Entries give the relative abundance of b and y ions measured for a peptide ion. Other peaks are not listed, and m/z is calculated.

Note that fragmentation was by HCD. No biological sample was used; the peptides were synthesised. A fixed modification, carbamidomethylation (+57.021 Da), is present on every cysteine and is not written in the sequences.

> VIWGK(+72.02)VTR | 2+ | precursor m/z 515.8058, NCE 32
175.119 (865) "y1"
213.160 (1759) "b2"
276.167 (449) "y2"
316.690 (28) "y5 2+"
375.235 (803) "y3"
399.239 (67) "b3"
409.730 (1250) "y6 2+"
456.261 (138) "b4"
466.272 (88) "y7 2+"
575.351 (742) "y4"
632.373 (4138) "y5"
755.445 (19) "b6"
818.452 (10000) "y6"
931.536 (427) "y7"

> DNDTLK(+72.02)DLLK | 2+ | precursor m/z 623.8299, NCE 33
147.113 (5107) "y1"
230.077 (5503) "b2"
260.197 (2954) "y2"
345.104 (3105) "b3"
373.281 (1875) "y3"
446.152 (1561) "b4"
488.308 (5166) "y4"
688.424 (10000) "y5"
801.508 (8276) "y6"
902.556 (5215) "y7"
1017.583 (5713) "y8"

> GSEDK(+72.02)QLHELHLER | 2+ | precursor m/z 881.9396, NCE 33
175.119 (6182) "y1"
304.162 (1543) "y2"
417.246 (2034) "y3"
554.305 (4128) "y4"
589.246 (789) "b5"
667.389 (3994) "y5"
687.878 (1987) "y10 2+"
796.431 (4143) "y6"
830.389 (868) "b7"
933.490 (10000) "y7"
967.448 (1527) "b8"
1046.574 (5464) "y8"
1096.491 (1371) "b9"
1174.633 (3206) "y9"
1209.575 (1400) "b10"
1374.749 (627) "y10"

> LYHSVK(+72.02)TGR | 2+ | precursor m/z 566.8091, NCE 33
175.119 (749) "y1"
414.214 (2118) "b3"
428.735 (10000) "y7 2+"
510.267 (2019) "y8 2+"
533.304 (1663) "y4"
632.373 (1663) "y5"
719.405 (8110) "y6"
856.464 (3586) "y7"

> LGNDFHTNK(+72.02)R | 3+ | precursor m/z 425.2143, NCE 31
171.113 (1732) "b2"
175.119 (1107) "y1"
188.121 (8) "y2 2+"
295.666 (71) "y4 2+"
342.659 (35) "b6 2+"
364.196 (2656) "y5 2+"
375.235 (565) "y2"
400.183 (416) "b4"
437.730 (2166) "y6 2+"
489.278 (1548) "y3"
495.244 (1350) "y7 2+"
547.251 (22) "b5"
552.265 (2164) "y8 2+"
580.776 (10000) "y9 2+"
590.326 (4629) "y4"
684.310 (14) "b6"
727.385 (2976) "y5"
874.453 (628) "y6"
899.401 (5) "b8"
989.480 (356) "y7"
1103.523 (4) "y8"